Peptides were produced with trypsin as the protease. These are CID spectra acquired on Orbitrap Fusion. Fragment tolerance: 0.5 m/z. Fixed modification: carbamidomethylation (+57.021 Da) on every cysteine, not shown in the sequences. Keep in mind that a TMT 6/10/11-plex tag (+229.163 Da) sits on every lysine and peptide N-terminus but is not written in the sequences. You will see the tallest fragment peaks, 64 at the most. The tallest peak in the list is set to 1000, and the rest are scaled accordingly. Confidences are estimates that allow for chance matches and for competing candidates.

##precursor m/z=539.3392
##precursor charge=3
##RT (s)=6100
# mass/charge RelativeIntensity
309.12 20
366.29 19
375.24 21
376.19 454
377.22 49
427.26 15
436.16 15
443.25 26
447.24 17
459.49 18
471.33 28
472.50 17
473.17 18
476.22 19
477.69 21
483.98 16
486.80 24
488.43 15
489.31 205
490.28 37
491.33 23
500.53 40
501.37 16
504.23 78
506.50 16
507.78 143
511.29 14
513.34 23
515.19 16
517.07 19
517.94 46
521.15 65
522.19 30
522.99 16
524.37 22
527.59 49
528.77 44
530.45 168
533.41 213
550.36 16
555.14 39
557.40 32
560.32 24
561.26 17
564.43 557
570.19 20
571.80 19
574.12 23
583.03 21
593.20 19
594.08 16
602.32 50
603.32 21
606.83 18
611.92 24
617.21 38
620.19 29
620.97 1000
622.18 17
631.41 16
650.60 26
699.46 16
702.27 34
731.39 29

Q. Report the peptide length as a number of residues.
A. Peptide length = 10 residues.

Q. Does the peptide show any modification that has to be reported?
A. No, nothing to report.

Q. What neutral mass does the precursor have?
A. 1614.996 Da = 3 × (m/z − 1.00728).

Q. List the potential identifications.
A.
- FPQIGELILK | very likely

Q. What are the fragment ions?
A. 376.19 y1 | 471.33 y2-H2O | 489.31 y2 | 490.28 y2 iso1 | 507.78 y7++ or b7++ | 533.41 precursor-H2O+++ | 564.43 b8++ | 620.97 b9++

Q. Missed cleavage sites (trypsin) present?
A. Missed cleavages: none.

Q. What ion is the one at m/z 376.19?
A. At m/z 376.19: y1, corresponding to the last residue (K), charge 1+.

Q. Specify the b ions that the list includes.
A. b8 and b9.